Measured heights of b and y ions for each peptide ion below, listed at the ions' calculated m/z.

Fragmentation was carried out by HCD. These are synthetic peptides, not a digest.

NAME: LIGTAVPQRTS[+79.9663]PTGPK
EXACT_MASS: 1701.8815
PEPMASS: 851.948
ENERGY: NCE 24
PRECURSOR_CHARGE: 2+
# m/z (Th),abundance,ion
244.17,7,y2
301.19,24,y3
385.24,18,b4
456.28,9,b5
499.29,55,y5
555.35,29,b6
574.78,15,y10++
666.29,8,y6
710.35,5,y13++
738.86,34,y14++
795.41,11,y15++
1037.61,6,b10
1148.55,100,y10
1204.61,14,b11
1247.61,10,y11
1318.65,7,y12

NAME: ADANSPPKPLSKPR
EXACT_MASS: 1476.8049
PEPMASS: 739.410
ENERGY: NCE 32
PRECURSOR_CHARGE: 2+
# m/z (Th),abundance,ion
175.12,4,y1
187.07,7,b2
258.11,6,b3
272.17,10,y2
372.15,5,b4
400.27,4,y3
413.27,3,y7++
459.18,11,b5
461.80,5,y8++
487.30,5,y4
510.32,100,y9++
553.84,18,y10++
556.24,3,b6
600.38,2,y5
610.86,7,y11++
646.38,41,y12++
697.44,42,y6
703.89,4,y13++
825.53,4,y7
922.58,34,y8
1019.64,61,y9
1106.67,12,y10
1206.65,2,b12

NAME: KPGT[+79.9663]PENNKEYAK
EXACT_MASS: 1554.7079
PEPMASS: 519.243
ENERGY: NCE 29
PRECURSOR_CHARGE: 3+
# m/z (Th),abundance,ion
147.11,33,y1
218.15,11,y2
226.15,33,b2
381.21,17,y3
433.72,18,y7++
510.26,28,y4
546.77,80,y9++
638.35,16,y5
669.79,9,b11++
690.29,13,b6
705.31,14,b12++
714.31,100,y12++
752.39,10,y6
866.44,17,y7
918.37,8,b8
1092.53,19,y9